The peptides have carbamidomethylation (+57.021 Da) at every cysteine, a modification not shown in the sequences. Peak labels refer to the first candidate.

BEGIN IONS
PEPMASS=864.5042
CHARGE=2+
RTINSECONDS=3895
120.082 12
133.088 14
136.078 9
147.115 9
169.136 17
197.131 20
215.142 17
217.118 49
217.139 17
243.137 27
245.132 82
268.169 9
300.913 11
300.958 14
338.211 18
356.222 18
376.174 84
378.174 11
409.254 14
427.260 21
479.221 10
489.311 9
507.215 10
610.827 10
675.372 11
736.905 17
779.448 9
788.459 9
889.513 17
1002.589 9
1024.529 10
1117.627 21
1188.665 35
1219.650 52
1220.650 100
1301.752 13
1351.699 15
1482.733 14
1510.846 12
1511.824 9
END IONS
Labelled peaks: y12 = 1188.665, b2 = 243.137, b4 = 427.260, y11 = 1117.627, b3 = 356.222, b3-H2O = 338.211, y9 = 889.513, a2 = 215.142, b4-H2O = 409.254, y13 = 1301.752, y7 = 675.372, y10 = 1002.589, y8 = 788.459, y1 = 147.115, y5 = 489.311
Leading candidate: EILALADLTLADVGSVK
Match probability: 99%
Calculated mass: 1726.9717 Da; Matched intensity: 28%; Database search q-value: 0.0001; Protein's organism: Carnobacterium divergens; Order not fixed by the main ion series: E1-I2, A11-D12, V13-V16

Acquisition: The protease used was trypsin. Fragmentation was carried out by HCD, with Q Exactive HF-X as the instrument.